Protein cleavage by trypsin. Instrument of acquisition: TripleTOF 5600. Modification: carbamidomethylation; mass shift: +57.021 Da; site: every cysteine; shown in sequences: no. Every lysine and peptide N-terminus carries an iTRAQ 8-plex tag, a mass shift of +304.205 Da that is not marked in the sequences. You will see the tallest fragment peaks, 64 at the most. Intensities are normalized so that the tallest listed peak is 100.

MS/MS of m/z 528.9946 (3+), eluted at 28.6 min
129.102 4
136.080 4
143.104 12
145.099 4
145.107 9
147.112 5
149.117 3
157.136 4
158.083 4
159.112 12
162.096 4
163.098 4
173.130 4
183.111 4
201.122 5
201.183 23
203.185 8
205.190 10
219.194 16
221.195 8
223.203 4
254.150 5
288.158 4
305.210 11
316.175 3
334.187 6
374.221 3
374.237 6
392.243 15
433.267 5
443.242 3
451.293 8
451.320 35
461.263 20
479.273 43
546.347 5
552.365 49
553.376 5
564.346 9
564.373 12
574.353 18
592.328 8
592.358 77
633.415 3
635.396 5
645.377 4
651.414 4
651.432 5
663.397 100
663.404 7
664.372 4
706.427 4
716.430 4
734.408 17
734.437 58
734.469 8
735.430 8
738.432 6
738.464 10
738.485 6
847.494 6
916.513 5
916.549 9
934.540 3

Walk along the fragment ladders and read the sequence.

In neutral form, the 3+ precursor at m/z 528.9946 has a mass of 1583.962 Da.

With water plus a proton (19.018) as the starting point, the y ladder from the C-terminus reads:
y1 451.320: +432.302 = K(+304.21)
y2 552.365: +101.045 = T
y3 651.432: +99.067 = V
y4 738.464: +87.032 = S
Step from the final y ion to the whole peptide (MH+): 846.51 = unidentified residues

In the b series, reading runs from the N-terminus and begins at a proton (1.007):
b1 392.243: +391.236 = S with the terminal +304.21
b2 479.273: +87.030 = S
b3 592.358: +113.085 = L/I
b4 663.397: +71.039 = A
b5 734.437: +71.040 = A
b7 934.540: +200.103 = possibly L/I + S, or T + V (order not shown)
The last b ion falls 632.42 short of MH+ minus water, which corresponds to unidentified residues

The complement of y 738.464 lies 113.08 from b 734.437: L/I

Peptide matched to the spectrum: SSIAAISVTK, computed mass 1583.971 Da. These steps cannot tell L from I.

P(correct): 99%
Peak identities: 183.111 is internal SI-H2O, 201.122 is internal SI, 305.210 is tag ion, 392.243 is b1, 451.320 is y1, 461.263 is b2-H2O, 479.273 is b2, 552.365 is y2, 574.353 is b3-H2O, 592.358 is b3, 633.415 is y3-H2O, 635.396 is a4, 645.377 is b4-H2O, 651.432 is y3, 663.397 is b4, 716.430 is b5-H2O, 734.437 is b5, 738.464 is y4, 916.549 is b7-H2O, 934.540 is b7